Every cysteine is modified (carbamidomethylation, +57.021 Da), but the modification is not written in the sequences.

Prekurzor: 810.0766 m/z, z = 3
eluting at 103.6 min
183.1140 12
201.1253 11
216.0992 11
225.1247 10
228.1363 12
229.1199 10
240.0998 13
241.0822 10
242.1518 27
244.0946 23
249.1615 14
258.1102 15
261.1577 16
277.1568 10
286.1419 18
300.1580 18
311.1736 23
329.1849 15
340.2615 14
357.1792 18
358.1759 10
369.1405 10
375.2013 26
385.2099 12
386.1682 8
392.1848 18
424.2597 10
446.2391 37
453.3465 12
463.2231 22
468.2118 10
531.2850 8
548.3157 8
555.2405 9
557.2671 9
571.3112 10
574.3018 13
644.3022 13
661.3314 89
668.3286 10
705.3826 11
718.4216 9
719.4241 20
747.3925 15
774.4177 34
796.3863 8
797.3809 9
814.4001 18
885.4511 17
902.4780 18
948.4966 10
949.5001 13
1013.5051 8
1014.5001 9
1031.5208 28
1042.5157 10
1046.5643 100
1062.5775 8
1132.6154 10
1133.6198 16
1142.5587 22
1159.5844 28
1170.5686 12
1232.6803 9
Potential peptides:
  IQSIENELDQVQEQLSQANNK - very strong
Calculated mass: 2427.1878 Da; Intensity explained: 62%; Source protein: Putative tropomyosin (A0A4D5RAX6); Protein's organism: Ixodes scapularis; Observed mass: 2427.208 Da; Stretches of unproven order: I1-Q2, I4-E5, N6-E7, L8-D9, N20-K21
Explained peaks:
internal SI-18	183.1140
internal SI	201.1253
internal QS	216.0992
b2-17	225.1247
internal QV	228.1363
internal LD	229.1199
internal QE-18	240.0998
b2	242.1518
internal EN	244.0946
internal QE	258.1102
y2	261.1577
b3-18	311.1736
b3	329.1849
internal IEN	357.1792
y3-17	358.1759
y3	375.2013
internal QEQ	386.1682
b4-18	424.2597
y4	446.2391
y5-17	557.2671
b5	571.3112
y5	574.3018
y6-17	644.3022
y6	661.3314
b6-17	668.3286
y7	774.4177
b7-18	796.3863
b7-17	797.3809
b7	814.4001
y8-17	885.4511
y8	902.4780
y9-18	1013.5051
y9-17	1014.5001
y9	1031.5208
b9	1042.5157
y10-17	1142.5587
y10	1159.5844
b10	1170.5686

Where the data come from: Species in the dataset: Ixodes scapularis and Oryctolagus cuniculus. Experimental condition: extract: urea protein extract, trypsin digest. The digest was prepared with trypsin. The experiment used Q Exactive HF as its mass spectrometer.